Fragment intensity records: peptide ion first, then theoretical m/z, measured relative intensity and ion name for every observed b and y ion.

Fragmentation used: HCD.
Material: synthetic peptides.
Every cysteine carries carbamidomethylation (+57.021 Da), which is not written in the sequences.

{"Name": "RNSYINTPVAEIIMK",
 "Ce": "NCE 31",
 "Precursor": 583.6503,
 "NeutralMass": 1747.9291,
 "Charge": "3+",
 "ms2": [[147.113,33,"y1"],[278.153,19,"y2"],[358.183,6,"b3"],[391.237,7,"y3"],[425.214,18,"b7(2+)"],[450.765,67,"y8(2+)"],[501.289,7,"y9(2+)"],[504.321,14,"y4"],[521.247,77,"b4"],[633.364,16,"y5"],[634.331,71,"b5"],[704.401,63,"y6"],[748.374,100,"b6"],[803.470,36,"y7"],[849.421,37,"b7"],[900.522,92,"y8"],[1001.570,5,"y9"]]}

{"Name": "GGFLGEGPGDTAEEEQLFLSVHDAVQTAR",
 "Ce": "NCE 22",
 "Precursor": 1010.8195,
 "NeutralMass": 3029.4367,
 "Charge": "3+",
 "ms2": [[175.119,3,"y1"],[246.156,1,"y2"],[262.119,46,"b3"],[347.204,23,"y3"],[375.203,29,"b4"],[432.224,21,"b5"],[449.230,3,"y8(2+)"],[475.262,4,"y4"],[498.765,1,"y9(2+)"],[542.281,5,"y10(2+)"],[561.267,54,"b6"],[598.823,2,"y11(2+)"],[618.288,35,"b7"],[645.368,4,"y6"],[672.357,4,"y12(2+)"],[715.341,2,"b8"],[728.899,2,"y13(2+)"],[760.395,3,"y7"],[772.362,3,"b9"],[792.928,2,"y14(2+)"],[857.450,2,"y15(2+)"],[887.389,7,"b10"],[897.454,10,"y8"],[921.971,6,"y16(2+)"],[986.492,8,"y17(2+)"],[988.437,4,"b11"],[1022.011,9,"y18(2+)"],[1059.474,1,"b12"],[1072.535,14,"y19(2+)"],[1083.554,6,"y10"],[1130.048,6,"y20(2+)"],[1158.559,5,"y21(2+)"],[1196.638,2,"y11"],[1207.085,77,"y22(2+)"],[1235.596,100,"y23(2+)"],[1300.117,19,"y24(2+)"],[1328.628,50,"y25(2+)"],[1343.707,2,"y12"],[1385.170,2,"y26(2+)"]]}

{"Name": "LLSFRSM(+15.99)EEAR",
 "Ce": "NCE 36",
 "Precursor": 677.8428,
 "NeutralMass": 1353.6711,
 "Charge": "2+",
 "ms2": [[175.119,46,"y1"],[227.175,19,"b2"],[246.156,100,"y2"],[314.207,6,"b3"],[375.199,18,"y3"],[504.241,7,"y4"],[617.377,8,"b5"],[738.309,3,"y6"],[851.444,2,"b7"],[980.487,3,"b8"],[1109.530,9,"b9"]]}

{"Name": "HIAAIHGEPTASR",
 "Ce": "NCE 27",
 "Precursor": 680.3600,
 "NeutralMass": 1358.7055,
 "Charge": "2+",
 "ms2": [[251.150,71,"b2"],[322.187,10,"b3"],[393.224,36,"b4"],[506.309,44,"b5"],[531.289,24,"y5"],[555.289,55,"y11(2+)"],[611.831,27,"y12(2+)"],[643.367,15,"b6"],[660.331,10,"y6"],[700.389,11,"b7"],[717.353,35,"y7"],[829.432,8,"b8"],[854.411,69,"y8"],[967.496,24,"y9"],[1038.533,21,"y10"],[1109.570,100,"y11"]]}

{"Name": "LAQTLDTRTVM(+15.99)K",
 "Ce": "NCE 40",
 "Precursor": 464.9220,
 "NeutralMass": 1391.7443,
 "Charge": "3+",
 "ms2": [[147.113,92,"y1"],[185.128,100,"b2"],[294.148,60,"y2"],[313.187,12,"b3"],[376.210,97,"y6(2+)"],[393.217,10,"y3"],[414.235,6,"b4"],[433.724,29,"y7(2+)"],[490.266,24,"y8(2+)"],[494.264,7,"y4"],[540.790,24,"y9(2+)"],[640.337,10,"y11(2+)"],[642.346,4,"b6"],[650.365,6,"y5"],[743.393,7,"b7"],[751.413,52,"y6"],[866.440,55,"y7"],[979.524,30,"y8"],[1000.542,5,"b9"],[1080.572,29,"y9"]]}

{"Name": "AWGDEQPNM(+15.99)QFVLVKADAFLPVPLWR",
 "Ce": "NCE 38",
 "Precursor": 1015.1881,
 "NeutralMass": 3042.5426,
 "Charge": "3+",
 "ms2": [[175.119,16,"y1"],[258.124,34,"b2"],[315.145,5,"b3"],[361.198,5,"y2"],[430.172,12,"b4"],[559.215,8,"b5"],[571.335,44,"y4"],[670.404,3,"y5"],[687.273,6,"b6"],[706.906,2,"y12(2+)"],[767.456,100,"y6"],[880.540,22,"y7"],[1027.609,22,"y8"],[1098.646,48,"y9"],[1173.463,2,"b10"],[1179.146,3,"y20(2+)"],[1213.673,27,"y10"],[1284.710,49,"y11"],[1412.805,41,"y12"],[1511.873,21,"y13"],[1624.957,22,"y14"],[1724.026,11,"y15"],[1871.094,4,"y16"]]}

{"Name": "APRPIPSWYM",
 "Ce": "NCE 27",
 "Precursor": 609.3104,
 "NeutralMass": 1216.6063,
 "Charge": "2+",
 "ms2": [[150.058,13,"y1"],[313.122,43,"y2"],[316.698,1,"b6(2+)"],[325.198,4,"b3"],[360.214,1,"b7(2+)"],[453.253,11,"b8(2+)"],[499.201,2,"y3"],[534.785,16,"b9(2+)"],[535.335,29,"b5"],[683.286,12,"y5"],[719.420,25,"b7"],[893.423,1,"y7"],[905.499,100,"b8"],[1068.562,20,"b9"]]}

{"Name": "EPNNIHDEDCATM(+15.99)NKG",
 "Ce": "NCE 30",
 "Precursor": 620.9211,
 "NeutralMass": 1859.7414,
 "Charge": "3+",
 "ms2": [[204.134,14,"y2"],[283.634,21,"y5(2+)"],[318.177,26,"y3"],[399.168,12,"y7(2+)"],[456.681,4,"y8(2+)"],[465.213,32,"y4"],[566.260,100,"y5"],[637.297,59,"y6"],[647.245,50,"y11(2+)"],[648.251,11,"b11(2+)"],[703.787,25,"y12(2+)"],[760.809,13,"y13(2+)"],[797.328,23,"y7"],[817.830,16,"y14(2+)"],[912.355,10,"y8"],[1156.425,12,"y10"]]}

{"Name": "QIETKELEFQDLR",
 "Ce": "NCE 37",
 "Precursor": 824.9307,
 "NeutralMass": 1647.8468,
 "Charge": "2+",
 "ms2": [[175.119,23,"y1"],[242.150,11,"b2"],[288.203,100,"y2"],[371.193,6,"b3"],[403.230,5,"y3"],[531.289,6,"y4"],[678.357,22,"y5"],[807.400,23,"y6"],[920.484,35,"y7"],[1049.526,41,"y8"],[1177.621,15,"y9"],[1278.669,20,"y10"],[1407.711,19,"y11"]]}

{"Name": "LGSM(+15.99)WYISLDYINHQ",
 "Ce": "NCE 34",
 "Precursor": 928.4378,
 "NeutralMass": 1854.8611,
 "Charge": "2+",
 "ms2": [[147.076,16,"y1"],[171.113,16,"b2"],[258.145,33,"b3"],[284.135,100,"y2"],[398.178,94,"y3"],[405.180,30,"b4"],[495.238,1,"y8(2+)"],[511.262,29,"y4"],[591.260,14,"b5"],[674.326,43,"y5"],[754.323,15,"b6"],[789.353,29,"y6"],[843.385,18,"y13(2+)"],[867.407,4,"b7"],[902.437,20,"y7"],[954.439,3,"b8"],[989.469,84,"y8"],[1067.523,2,"b9"],[1102.553,56,"y9"],[1182.550,3,"b10"],[1265.616,44,"y10"],[1451.695,23,"y11"]]}

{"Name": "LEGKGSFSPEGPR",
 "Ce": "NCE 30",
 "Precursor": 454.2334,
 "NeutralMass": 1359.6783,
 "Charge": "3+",
 "ms2": [[175.119,22,"y1"],[243.134,20,"b2"],[272.172,13,"y2"],[278.148,75,"y5(2+)"],[321.664,14,"y6(2+)"],[329.193,36,"y3"],[360.190,4,"b7(2+)"],[395.198,4,"y7(2+)"],[403.706,6,"b8(2+)"],[458.236,31,"y4"],[531.272,14,"y10(2+)"],[555.289,100,"y5"],[559.783,47,"y11(2+)"],[624.304,40,"y12(2+)"],[642.321,16,"y6"],[719.372,12,"b7"],[789.389,7,"y7"],[806.404,13,"b8"],[933.442,13,"y9"]]}